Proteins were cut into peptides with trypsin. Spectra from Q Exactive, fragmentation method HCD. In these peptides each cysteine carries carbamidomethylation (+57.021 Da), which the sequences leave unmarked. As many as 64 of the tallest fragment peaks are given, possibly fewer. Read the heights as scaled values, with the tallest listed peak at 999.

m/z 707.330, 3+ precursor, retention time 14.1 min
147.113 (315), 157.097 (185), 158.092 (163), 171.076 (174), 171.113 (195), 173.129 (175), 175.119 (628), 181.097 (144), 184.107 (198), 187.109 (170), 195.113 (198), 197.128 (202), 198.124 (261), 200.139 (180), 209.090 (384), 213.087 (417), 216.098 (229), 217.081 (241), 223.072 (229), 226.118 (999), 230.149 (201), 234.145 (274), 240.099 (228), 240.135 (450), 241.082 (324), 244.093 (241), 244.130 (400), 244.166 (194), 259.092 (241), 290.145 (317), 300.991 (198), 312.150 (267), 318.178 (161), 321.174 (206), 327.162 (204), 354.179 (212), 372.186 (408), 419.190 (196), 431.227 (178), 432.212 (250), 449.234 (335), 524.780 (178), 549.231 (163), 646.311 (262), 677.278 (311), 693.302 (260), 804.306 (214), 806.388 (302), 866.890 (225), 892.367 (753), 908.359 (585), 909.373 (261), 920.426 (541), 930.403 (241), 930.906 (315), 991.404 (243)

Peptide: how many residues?
Residues: 18.

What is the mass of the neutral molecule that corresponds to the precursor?
A neutral mass of 2118.968 Da follows from (m/z − 1.00728) × 3.

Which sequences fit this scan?
1. DKQQAEENEKNLEDQSSK (confidence 0.99)

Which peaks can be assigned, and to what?
147.113 y1 | 234.145 y2 | 321.174 y3 | 449.234 y4 | 693.302 y6 | 806.388 y7 | 920.426 y8 | 646.311 y11^2 | 244.130 b2 | 372.186 b3 | 431.227 y4-18 | 432.212 y4-17 | 930.403 y16-17^2 | 226.118 b2-18 | 354.179 b3-18 | 930.906 y16-17^2+i